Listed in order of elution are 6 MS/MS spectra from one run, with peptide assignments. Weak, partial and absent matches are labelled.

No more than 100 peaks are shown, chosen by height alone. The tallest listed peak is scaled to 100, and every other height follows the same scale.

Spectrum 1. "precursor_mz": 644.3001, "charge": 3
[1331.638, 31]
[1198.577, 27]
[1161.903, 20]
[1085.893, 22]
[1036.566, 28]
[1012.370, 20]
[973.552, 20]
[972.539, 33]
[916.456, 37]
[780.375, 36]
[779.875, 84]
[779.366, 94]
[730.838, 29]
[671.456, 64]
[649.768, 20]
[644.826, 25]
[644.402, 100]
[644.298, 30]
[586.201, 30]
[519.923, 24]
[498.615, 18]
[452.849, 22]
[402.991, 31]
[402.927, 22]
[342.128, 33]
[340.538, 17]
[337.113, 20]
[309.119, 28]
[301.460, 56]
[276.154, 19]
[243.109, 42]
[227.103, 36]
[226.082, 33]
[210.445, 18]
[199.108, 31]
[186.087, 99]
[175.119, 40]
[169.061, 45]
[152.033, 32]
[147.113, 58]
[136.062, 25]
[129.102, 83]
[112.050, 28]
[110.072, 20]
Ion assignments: 147.113: y1 +K; 671.456: y6; 972.539: y9 +GED; 1331.638: y12 +DED; 730.838: y13^2 +E; 779.366: y14^2 +P; 186.087: b2 +GQ; 243.109: b3 +G; 129.102: y1-H2O; 169.061: b2-NH3; 226.082: b3-NH3; 342.128: int(PED); 586.201: int(PEDED); 779.875: y14^2 iso1; 780.375: y14^2 iso2
Rank 1: GQGEPEDEDGEDVRGVLK picked at isotope +2 [highly likely, 90%]
Monoisotopic mass: 1927.8759 Da
Bond coverage: 8 of 17

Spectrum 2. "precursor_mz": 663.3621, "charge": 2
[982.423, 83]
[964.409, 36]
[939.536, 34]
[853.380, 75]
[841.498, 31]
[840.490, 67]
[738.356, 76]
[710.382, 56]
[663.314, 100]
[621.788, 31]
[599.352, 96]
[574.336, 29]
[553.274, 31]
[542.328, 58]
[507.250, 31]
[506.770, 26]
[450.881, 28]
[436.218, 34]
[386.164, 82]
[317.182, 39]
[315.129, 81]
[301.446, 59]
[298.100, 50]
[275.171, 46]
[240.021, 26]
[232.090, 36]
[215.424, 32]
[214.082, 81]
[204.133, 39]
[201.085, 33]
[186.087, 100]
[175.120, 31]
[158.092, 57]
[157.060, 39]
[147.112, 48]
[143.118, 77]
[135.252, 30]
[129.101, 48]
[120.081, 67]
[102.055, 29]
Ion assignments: 147.112: y1 +K; 204.133: y2 +G; 275.171: y3 +A; 542.328: y6 +PGL; 599.352: y7 +G; 840.490: y9 +LQ; 186.087: b2 +NA; 315.129: b3 +E; 386.164: b4 +A; 129.101: y1-H2O; 710.382: y8-NH3; 298.100: b3-NH3; 158.092: a2; 201.085: int(AE); 102.055: Imm-E; 841.498: y9 iso1
Rank 1: NAEAVLQGPGLAGK picked at isotope +1 [almost certain, 99%]
Monoisotopic mass: 1323.7147 Da
Bond coverage: 9 of 13

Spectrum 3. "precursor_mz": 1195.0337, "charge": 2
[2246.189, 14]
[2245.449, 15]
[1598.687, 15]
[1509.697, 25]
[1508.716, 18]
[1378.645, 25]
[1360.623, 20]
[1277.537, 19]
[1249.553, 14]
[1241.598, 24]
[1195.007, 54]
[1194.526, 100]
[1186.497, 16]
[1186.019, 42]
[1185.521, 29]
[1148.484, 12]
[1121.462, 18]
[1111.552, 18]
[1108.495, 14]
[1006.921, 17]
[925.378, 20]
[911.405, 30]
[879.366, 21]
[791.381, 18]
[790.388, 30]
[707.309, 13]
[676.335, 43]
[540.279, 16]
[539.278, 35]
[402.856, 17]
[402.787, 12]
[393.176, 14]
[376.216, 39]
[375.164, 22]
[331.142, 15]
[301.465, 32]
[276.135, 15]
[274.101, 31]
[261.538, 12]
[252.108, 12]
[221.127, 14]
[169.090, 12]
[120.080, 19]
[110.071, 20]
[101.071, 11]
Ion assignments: 376.216: y3 +TQK; 539.278: y4 +Y; 676.335: y5 +H; 791.381: y6 +N[Deamidated]; 1241.598: y10; 1378.645: y11 +H; 1509.697: y12 +M; 1108.495: y18^2; 274.101: b3 +GDT; 879.366: b8; 925.378: b16^2; 1006.921: b17^2 +Y; 1121.462: b19^2 +TQ; 911.405: y7-NH3; 1360.623: y11-H2O; 1185.521: p-H2O^2; 1194.526: p^2; 276.135: int(FQ); 331.142: int(C[Carbamidomethyl]AV); 375.164: int(YTQ-H2O); 393.176: int(YTQ); 101.071: Imm-Q; 110.071: Imm-H; 120.080: Imm-F; 540.279: y4 iso1; 1186.019: p-H2O^2 iso1
Rank 1: GDTFQC[Carbamidomethyl]AVMHEALHN[Deamidated]HYTQK picked at isotope +1 [highly likely, 90%]
Monoisotopic mass: 2387.0423 Da
Bond coverage: 10 of 19

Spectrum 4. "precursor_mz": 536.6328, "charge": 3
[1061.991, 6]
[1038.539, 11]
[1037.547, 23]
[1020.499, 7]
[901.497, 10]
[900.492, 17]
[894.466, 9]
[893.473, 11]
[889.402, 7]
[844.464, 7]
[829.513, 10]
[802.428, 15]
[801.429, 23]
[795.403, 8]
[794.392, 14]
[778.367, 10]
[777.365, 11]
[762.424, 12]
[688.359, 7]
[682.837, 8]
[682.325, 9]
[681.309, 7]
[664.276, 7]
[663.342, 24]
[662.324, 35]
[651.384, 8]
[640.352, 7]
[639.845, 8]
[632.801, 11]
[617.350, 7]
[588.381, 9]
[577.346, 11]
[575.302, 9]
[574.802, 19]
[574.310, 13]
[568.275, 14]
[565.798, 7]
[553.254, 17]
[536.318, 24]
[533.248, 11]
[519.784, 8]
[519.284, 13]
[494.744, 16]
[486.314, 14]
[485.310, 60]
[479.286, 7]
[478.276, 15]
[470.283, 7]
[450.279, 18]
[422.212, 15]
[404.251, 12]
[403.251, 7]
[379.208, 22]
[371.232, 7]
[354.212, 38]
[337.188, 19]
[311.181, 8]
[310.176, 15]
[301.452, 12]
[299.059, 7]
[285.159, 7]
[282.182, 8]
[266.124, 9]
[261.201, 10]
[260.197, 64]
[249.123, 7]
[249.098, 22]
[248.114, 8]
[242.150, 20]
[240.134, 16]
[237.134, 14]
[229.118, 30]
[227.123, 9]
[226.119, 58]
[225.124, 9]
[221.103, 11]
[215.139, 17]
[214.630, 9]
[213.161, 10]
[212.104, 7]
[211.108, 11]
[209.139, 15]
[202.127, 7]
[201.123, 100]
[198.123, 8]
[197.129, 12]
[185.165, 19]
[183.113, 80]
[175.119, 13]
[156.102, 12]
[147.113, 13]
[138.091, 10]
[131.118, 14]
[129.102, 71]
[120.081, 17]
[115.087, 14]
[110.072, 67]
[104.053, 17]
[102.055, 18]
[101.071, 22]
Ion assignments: 260.197: y2 +KL; 485.310: y4 +PQ; 801.429: y7 +GQM; 900.492: y8 +V; 1037.547: y9 +H; 519.284: y9^2; 639.845: y11^2 +LQ; 229.118: b2 +EV; 371.232: y3-NH3; 574.802: y10-NH3^2; 211.108: b2-H2O; 310.176: b3-H2O; 844.464: b8-H2O; 102.055: a1; 201.123: a2; 354.212: int(PQK); 379.208: int(LQH); 422.212: int(QHVG); 478.276: int(VLQH); 101.071: Imm-Q; 104.053: Imm-M; 110.072: Imm-H; 202.127: a2 iso1; 261.201: y2 iso1; 486.314: y4 iso1; 519.784: y9^2 iso1; 575.302: y10-NH3^2 iso1; 640.352: y11^2 iso1; 802.428: y7 iso1; 901.497: y8 iso1
Rank 1: EVVLQHVGQMPQKL picked at isotope +2 [almost certain, 99%]
Monoisotopic mass: 1604.8708 Da
Bond coverage: 7 of 13

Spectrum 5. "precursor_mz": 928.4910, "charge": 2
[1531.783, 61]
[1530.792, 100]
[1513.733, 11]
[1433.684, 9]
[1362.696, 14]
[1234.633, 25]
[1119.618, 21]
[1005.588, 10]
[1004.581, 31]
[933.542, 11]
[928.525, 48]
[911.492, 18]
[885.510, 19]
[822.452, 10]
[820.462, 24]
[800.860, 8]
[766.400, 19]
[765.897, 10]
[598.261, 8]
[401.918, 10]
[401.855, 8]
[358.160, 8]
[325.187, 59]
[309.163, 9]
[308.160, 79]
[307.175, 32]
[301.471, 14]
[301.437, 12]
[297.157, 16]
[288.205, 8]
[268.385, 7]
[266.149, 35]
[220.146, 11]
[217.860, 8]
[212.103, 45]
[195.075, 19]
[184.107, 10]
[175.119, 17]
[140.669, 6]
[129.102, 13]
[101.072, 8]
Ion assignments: 175.119: y1 +R; 288.205: y2 +L; 820.462: y6; 933.542: y7 +L; 1004.581: y8 +A; 1119.618: y9 +D; 1234.633: y10 +D; 1362.696: y11 +Q; 1530.792: y13 +PA; 765.897: y13^2; 822.452: y14^2 +L; 212.103: b2 +NP; 325.187: b3 +L; 195.075: b2-NH3; 307.175: b3-H2O; 308.160: b3-NH3; 184.107: a2; 297.157: int(PAQ); 101.072: Imm-Q; 309.163: b3-NH3 iso1; 766.400: y13^2 iso1; 1005.588: y8 iso1; 1531.783: y13 iso1
Rank 1: NPLPAQDDALYQQLLR picked at isotope +1 [almost certain, 99%]
Monoisotopic mass: 1853.9636 Da
Bond coverage: 10 of 15

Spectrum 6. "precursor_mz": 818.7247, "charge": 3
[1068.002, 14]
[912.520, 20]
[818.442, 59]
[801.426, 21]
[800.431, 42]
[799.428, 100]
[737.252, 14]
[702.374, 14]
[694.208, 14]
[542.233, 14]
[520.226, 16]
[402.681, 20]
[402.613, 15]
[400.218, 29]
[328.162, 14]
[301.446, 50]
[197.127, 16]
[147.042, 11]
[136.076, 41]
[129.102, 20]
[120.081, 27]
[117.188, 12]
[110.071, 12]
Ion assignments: 702.374: y6; 799.428: y7 +P; 400.218: y7^2; 912.520: y8 +L; 737.252: b7; 120.081: Imm-F; 800.431: y7 iso1
Rank 1: ASC[Carbamidomethyl]SDSEFTQALTAALPPESLTR picked at isotope +2 [about even, 50%] or ASC[Carbamidomethyl]SDSEFTQ[Deamidated]ALTAALPPESLTR picked at isotope +1 [less likely, 5%]

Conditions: The sample under study is from Sus scrofa domesticus. The protein sample was treated with trypsin for digestion. The peptide ions were fragmented by HCD; the mass spectrometer was Q Exactive HF.